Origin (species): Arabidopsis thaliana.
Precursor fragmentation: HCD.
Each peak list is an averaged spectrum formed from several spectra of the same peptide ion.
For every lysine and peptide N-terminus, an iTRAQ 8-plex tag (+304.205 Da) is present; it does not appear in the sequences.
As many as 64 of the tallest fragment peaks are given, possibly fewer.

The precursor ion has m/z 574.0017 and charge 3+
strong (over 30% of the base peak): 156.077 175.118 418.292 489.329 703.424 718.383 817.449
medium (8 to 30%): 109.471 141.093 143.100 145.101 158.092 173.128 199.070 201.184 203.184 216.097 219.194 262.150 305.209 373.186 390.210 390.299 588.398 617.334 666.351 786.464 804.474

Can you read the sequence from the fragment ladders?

Precursor m/z = 574.0017, charge = 3+, neutral mass = 1718.983 Da.

y series read C-terminus first; origin at water plus a proton (19.018):
y1 175.118: +156.100 = R
y2 262.150: +87.032 = S
y3 390.210: +128.060 = Q
y5 617.334: +227.124 = a gap, perhaps A + R, or L/I + N, or Q + V
y6 718.383: +101.049 = T
y7 817.449: +99.066 = V
Last y -> MH+ (whole peptide): 902.54 = a gap (residues unknown)

b-ion series, N-terminus onward, starting at 1.007 (a proton):
b1 418.292: +417.285 = L/I with the terminal +304.21
b2 489.329: +71.037 = A
b3 588.398: +99.069 = V
b4 703.424: +115.026 = D
b5 804.474: +101.050 = T

The complement of y 817.449 lies 99.07 from b 804.474: V

These steps get as far as LAVDTVVT{227.124}QSR, leaving the gaps open. L = Leu or Ile.

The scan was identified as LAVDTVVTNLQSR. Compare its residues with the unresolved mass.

The gap of 227.124 is NL, calculated 227.127.
The peptide's calculated mass is 1718.983 Da.

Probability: 99%
Annotated peaks: y1 (175.118), y2 (262.150), y3 (390.210), y5 (617.334), y6 (718.383), y7 (817.449), b1 (418.292), b2 (489.329), b3 (588.398), b4 (703.424), b5 (804.474), y1-NH3 (158.092), y3-NH3 (373.186), b5-H2O (786.464), a1 (390.299), internal TN (216.097), cleaved tag (305.209)